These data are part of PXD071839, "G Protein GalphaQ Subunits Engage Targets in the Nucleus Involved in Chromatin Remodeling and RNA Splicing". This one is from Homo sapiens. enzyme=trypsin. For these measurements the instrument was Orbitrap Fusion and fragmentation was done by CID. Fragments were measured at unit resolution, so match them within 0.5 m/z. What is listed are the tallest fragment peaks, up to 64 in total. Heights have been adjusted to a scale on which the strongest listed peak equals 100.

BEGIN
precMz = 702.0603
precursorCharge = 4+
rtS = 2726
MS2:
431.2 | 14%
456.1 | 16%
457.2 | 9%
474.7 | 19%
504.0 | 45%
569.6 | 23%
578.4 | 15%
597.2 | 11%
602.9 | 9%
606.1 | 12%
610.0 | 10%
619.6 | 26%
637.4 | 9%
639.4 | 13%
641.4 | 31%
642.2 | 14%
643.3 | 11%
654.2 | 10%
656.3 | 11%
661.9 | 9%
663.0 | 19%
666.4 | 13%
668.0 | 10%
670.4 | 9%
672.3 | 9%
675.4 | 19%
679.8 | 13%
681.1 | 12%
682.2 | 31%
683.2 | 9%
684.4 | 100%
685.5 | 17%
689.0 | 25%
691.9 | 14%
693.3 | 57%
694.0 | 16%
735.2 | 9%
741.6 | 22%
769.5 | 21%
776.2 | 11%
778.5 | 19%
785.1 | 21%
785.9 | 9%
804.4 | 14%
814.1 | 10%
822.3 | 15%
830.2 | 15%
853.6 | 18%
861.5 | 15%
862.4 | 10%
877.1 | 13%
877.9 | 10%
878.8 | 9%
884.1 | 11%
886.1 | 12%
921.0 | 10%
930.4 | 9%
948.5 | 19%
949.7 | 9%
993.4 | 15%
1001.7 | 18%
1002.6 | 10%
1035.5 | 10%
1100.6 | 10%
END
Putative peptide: (tmtpro)-SGQ(deam)SSYGQHSSGSSQSSGYGQHGSR
Certainty: likely
Close rivals: (tmtpro)-SGQSSYGQ(deam)HSSGSSQSSGYGQHGSR (long shot)
Neutral mass: 2804.212 Da
Fragment assignments, taking the likeliest candidate:
578.4  b3+
619.6  b9++
641.4  y6+
642.2  y6+ 13C
663.0  b10++
741.6  y15++
778.5  b13++
785.1  y16++
804.4  y7+
853.6  y17++
861.5  y8+
862.4  y8+ 13C
886.1  b15++
948.5  y9+
1001.7  b18++
1035.5  y10+
1100.6  b8+